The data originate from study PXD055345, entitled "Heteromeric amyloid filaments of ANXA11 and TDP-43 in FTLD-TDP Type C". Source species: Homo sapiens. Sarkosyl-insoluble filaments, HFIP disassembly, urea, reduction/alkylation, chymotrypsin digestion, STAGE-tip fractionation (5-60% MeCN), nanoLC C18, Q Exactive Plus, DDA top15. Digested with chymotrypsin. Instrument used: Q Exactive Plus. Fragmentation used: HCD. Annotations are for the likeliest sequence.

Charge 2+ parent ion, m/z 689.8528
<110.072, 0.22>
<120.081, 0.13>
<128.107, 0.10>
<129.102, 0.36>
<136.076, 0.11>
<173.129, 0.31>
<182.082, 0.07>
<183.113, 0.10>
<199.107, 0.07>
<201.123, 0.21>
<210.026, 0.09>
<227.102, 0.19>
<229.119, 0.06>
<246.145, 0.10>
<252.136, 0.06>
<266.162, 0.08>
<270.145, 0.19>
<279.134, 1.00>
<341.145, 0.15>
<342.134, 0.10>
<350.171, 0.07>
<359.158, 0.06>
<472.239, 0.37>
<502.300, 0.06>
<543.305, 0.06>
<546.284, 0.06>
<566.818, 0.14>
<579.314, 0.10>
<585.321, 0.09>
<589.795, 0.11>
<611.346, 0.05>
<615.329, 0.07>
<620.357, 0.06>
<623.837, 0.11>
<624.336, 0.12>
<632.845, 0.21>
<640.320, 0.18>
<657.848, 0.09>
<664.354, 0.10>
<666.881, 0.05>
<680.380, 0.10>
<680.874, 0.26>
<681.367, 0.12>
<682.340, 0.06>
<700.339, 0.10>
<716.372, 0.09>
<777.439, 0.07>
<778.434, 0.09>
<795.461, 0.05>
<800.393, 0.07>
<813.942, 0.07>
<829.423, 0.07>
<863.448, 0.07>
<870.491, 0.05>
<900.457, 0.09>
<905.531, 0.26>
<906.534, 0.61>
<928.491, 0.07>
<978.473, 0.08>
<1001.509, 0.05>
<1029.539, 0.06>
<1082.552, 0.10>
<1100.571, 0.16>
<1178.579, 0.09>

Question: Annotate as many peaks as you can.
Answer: 279.134 [y2], 173.129 [a2], 110.072 [imm. H], 201.123 [b2], 270.145 [b3-18], 640.320 [y11^2+], 1100.571 [b10], 120.081 [imm. F], 136.076 [imm. Y], 589.795 [y10^2+], 579.314 [y5], 183.113 [b2-18], 1082.552 [b10-18], 716.372 [y6], 1178.579 [y10], 978.473 [y8], 266.162 [HK internal], 800.393 [b7], 182.082 [y1], 928.491 [b8], 350.171 [y3], 863.448 [y7], 546.284 [y9^2+], 1029.539 [b9], 229.119 [LD internal]

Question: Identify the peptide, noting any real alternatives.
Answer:
  VTSLDFHKTAPY (0.99)

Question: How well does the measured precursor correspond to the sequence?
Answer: -1.3 ppm, based on a calculated m/z of 689.8537.

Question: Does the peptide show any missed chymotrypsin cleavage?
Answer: 2: after L4 and F6.